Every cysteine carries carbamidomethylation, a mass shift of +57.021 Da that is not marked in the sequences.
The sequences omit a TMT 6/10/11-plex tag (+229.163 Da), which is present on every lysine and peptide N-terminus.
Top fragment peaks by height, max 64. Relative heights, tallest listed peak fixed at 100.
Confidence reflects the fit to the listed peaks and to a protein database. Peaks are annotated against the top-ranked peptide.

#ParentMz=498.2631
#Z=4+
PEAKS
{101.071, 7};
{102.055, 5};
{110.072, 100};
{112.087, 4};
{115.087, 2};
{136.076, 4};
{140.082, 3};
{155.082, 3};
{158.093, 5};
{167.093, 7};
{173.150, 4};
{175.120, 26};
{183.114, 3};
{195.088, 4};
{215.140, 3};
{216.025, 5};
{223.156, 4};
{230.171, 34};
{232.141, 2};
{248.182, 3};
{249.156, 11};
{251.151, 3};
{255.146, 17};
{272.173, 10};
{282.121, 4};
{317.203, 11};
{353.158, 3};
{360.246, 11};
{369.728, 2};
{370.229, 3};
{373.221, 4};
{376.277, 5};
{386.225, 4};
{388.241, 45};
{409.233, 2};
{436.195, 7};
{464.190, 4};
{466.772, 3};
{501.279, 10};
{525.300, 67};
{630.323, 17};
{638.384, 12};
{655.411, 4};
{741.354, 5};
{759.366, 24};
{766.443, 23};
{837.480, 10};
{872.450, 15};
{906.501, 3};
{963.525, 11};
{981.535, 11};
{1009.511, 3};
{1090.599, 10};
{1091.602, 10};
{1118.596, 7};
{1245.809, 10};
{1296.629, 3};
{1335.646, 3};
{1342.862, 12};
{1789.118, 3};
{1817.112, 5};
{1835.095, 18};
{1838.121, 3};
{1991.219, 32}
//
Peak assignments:
101.071,immonium Q
102.055,immonium E
110.072,immonium H
112.087,immonium R-17
158.093,y1-17
167.093,internal-GH-28
175.120,y1
195.088,internal-GH
223.156,internal-HI-28
230.171,cleaved tag
251.151,internal-HI
255.146,y2-17
272.173,y2
282.121,internal-SGH
317.203,b1
353.158,internal-ASGH
360.246,a2
370.229,b2-18
373.221,y3
388.241,b2
501.279,y4
525.300,b3
630.323,y5
638.384,b4
741.354,y6-18
759.366,y6
766.443,b5
837.480,b6
872.450,y7
906.501,b7-18
963.525,b8-18
981.535,b8
1009.511,y8
1090.599,a9
1091.602,a9 M+1
1118.596,b9
Ranked matches:
1. SAHIQASGHLEEQTPR (prob. 99%)
Explained intensity: 77%
Cleavages seen: 14 of 15
Protein match: Centromere protein T (CENPT, Q96BT3)
Protein's organism: Homo sapiens

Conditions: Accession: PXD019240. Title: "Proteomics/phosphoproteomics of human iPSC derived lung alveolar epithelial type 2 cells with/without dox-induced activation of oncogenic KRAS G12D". Sampled organism(s): Homo sapiens. The sample: strain: iPSC line with NKX2-1 GFP and SFTPC tdTomato reporters; material: iPSC-derived alveolar epithelial type 2 cells; genotype: doxycycline-inducible KRAS G12D in AAVS1; extract: whole proteome; tmt mix: doxycycline vs vehicle. Protein digestion was performed with trypsin. Acquired on Q Exactive HF-X. Where isotope peaks gave a fragment's charge, it was converted to its singly charged m/z.